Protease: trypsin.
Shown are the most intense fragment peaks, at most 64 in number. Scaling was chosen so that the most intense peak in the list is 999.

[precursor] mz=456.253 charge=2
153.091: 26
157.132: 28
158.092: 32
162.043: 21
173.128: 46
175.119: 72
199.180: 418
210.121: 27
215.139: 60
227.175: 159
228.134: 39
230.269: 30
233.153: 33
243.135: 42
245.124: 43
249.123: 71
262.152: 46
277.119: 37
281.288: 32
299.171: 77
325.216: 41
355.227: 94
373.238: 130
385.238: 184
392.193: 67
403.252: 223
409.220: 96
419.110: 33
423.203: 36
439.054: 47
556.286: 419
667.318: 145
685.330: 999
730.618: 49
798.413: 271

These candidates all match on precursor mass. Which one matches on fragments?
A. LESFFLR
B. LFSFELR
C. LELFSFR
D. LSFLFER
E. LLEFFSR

Candidate E. b and y ions with a match: 3 for A, 2 for B, 5 for C, 2 for D and 7 for E.

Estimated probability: 99%
Assignments: 158.092 y1-17; 175.119 y1; 199.180 a2; 215.139 internal LE-28; 227.175 b2; 243.135 internal LE; 245.124 y2-17; 249.123 internal EF-28; 262.152 y2; 277.119 internal EF; 392.193 y3-17; 409.220 y3; 556.286 y4; 667.318 y5-18; 685.330 y5; 798.413 y6